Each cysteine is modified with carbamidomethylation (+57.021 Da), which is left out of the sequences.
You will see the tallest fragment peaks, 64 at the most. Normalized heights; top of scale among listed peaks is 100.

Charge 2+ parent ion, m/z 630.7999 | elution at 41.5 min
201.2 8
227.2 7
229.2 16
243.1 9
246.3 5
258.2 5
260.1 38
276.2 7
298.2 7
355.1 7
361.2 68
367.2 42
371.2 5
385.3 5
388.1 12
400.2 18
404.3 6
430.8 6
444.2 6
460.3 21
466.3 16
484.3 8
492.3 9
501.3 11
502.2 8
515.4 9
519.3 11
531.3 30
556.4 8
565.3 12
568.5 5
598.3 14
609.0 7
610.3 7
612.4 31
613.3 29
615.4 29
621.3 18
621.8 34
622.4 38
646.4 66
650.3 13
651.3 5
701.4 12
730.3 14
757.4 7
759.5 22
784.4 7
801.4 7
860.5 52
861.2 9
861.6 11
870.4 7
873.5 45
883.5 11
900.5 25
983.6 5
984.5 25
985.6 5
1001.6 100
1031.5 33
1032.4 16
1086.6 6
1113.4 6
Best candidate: MQQNLDAVGER
Match confidence: 0.99
Modifications: none; Molecular formula: C50H85N17O19S; Calculated mass: 1259.5928 Da; Precursor mass error: -6.0 ppm; Bond coverage: 9 of 10; Protein match: NADP-dependent oxidoreductase domain-containing protein (AB1Y20_005568, A0AB34J6F2); Observed mass: 1259.585 Da; Residues whose order the peaks leave open: G9-E10
Peak labels: 361.2 = y3, 460.3 = y4, 531.3 = y5, 646.4 = y6, 759.5 = y7, 873.5 = y8, 1001.6 = y9, 501.3 = y9 2+, 565.3 = y10 2+, 260.1 = b2, 388.1 = b3, 615.4 = b5, 730.3 = b6, 801.4 = b7, 900.5 = b8, 1086.6 = b10, 983.6 = y9-H2O, 984.5 = y9-NH3, 492.3 = y9-H2O 2+, 556.4 = y10-H2O 2+, 243.1 = b2-NH3, 484.3 = b4-H2O, 598.3 = b5-NH3, 784.4 = b7-NH3, 883.5 = b8-NH3, 621.8 = parent-H2O 2+, 985.6 = y9-NH3 isotope

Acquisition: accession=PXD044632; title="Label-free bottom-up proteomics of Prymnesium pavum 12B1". The sample was prepared from Prymnesium parvum. Bottom-up label-free proteomics of the haptophyte alga Prymnesium parvum strain 12B1, aimed at finding tryptic peptides that confirm expression of the putative giant PKZILLA polyketide synthase proteins. One cell pellet was digested and injected three times as technical replicates. Proteolysis: trypsin. Acquisition details: instrument Orbitrap Fusion, fragmentation CID. Fragment tolerance: 0.5 m/z.